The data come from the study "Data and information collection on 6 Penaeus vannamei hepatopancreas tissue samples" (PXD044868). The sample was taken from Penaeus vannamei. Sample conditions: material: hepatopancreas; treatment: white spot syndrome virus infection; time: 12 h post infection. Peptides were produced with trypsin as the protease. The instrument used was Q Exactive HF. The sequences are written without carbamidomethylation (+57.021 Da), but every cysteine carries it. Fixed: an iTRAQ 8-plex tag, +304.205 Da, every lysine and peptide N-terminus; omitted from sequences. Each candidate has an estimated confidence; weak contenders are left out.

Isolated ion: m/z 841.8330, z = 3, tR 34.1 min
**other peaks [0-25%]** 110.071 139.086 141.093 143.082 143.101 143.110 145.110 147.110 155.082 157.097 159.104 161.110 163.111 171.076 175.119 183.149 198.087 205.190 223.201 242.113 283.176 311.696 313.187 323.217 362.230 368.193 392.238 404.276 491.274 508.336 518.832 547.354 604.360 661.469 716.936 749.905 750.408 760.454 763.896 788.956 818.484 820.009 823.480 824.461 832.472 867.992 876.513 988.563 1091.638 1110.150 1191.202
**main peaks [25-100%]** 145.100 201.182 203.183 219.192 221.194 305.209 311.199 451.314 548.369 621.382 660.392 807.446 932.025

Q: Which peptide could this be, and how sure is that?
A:
1) GELKGPEISGSAQLPK (confidence 0.99)

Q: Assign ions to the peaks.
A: 305.209 [cleaved tag] | 313.187 [internal-AQL] | 362.230 [b1+] | 451.314 [y1+] | 491.274 [b2+] | 518.832 [b4++] | 548.369 [y2+] | 604.360 [b3+] | 660.392 [b7++] | 716.936 [b8++] | 760.454 [b9++] | 788.956 [b10++] | 823.480 [b11-H2O++] | 832.472 [b11++] | 867.992 [b12++] | 932.025 [b13++] | 988.563 [b14++] | 1091.638 [y8+]

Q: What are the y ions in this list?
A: y1, y2 and y8.